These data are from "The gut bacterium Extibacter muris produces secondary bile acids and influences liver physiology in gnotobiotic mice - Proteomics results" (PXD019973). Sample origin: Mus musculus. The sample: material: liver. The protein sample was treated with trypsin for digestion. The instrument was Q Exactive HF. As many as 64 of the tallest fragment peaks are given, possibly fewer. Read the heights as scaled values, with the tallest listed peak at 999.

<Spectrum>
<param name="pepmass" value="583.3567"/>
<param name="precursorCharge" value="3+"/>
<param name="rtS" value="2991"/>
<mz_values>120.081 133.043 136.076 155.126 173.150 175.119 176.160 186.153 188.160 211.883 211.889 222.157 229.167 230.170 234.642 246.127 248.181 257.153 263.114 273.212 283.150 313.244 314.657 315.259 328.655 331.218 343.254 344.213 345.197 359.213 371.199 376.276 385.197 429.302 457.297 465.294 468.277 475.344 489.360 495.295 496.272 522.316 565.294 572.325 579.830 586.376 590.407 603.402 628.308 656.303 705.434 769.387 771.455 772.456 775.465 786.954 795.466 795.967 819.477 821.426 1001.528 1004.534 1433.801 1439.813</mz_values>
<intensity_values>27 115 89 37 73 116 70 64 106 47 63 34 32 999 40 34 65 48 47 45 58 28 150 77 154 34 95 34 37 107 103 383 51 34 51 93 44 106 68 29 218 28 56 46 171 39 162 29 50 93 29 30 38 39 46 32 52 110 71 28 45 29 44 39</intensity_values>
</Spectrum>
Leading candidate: [TMT6plex]-LNK[TMT6plex]DNDTLK[TMT6plex], probability 99%
Elemental formula: C68[13C]12H137N16[15N]3O23
Error: +2.0 ppm
Intensity explained: 42%
Protein match: Golgi reassembly-stacking protein 2 (Gorasp2, Q99JX3)
Protein positions: 48-56
Organism: Mus musculus
Observed mass: 1747.048 Da
Residues the ladder does not order: K3-D4
Fragment ions: 376.276 (y1) | 489.360 (y2) | 590.407 (y3) | 705.434 (y4) | 819.477 (y5) | 343.254 (b1) | 457.297 (b2) | 465.294 (b4(2+)) | 522.316 (b5(2+)) | 579.830 (b6(2+)) | 344.213 (y4-H2O(2+)) | 315.259 (a1) | 429.302 (a2) | 230.170 (tag ion)